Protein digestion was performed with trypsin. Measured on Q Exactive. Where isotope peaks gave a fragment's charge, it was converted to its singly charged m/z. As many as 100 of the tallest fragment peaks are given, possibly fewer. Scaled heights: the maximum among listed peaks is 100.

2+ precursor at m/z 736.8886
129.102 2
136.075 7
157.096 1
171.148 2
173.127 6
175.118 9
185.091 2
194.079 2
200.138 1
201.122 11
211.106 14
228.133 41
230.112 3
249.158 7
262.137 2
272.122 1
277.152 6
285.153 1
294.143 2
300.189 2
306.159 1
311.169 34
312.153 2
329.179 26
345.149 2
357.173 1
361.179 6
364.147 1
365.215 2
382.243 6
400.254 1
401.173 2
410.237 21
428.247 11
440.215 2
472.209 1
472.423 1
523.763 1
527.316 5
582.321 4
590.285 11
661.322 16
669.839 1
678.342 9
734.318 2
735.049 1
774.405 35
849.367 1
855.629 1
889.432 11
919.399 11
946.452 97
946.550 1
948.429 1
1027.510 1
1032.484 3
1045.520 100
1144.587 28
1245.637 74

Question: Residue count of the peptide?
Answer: Length: 14 residues.

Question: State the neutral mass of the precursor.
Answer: 1471.763 Da, obtained as 2 × (m/z − 1.00728).

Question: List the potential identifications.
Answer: VQTVVGDLATQGER
Certainty: almost certain, 99%

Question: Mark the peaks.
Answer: 129.102 VG-CO internal, 157.096 VG internal, 173.127 TV-CO internal, 175.118 y1, 200.138 a2, 201.122 TV internal, 211.106 b2-NH3, 228.133 b2, 230.112 QT internal, 272.122 VGD internal, 300.189 TVV internal, 311.169 b3-H2O, 312.153 b3-NH3, 329.179 b3, 357.173 GDLA internal, 361.179 y3, 400.254 a4, 410.237 b4-H2O, 428.247 b4, 472.209 y4-NH3, 527.316 b5, 590.285 y5, 661.322 y6, 678.342 y13-H2O²⁺, 774.405 y7, 889.432 y8, 946.452 y9, 1027.510 y10-H2O, 1045.520 y10, 1144.587 y11, 1245.637 y12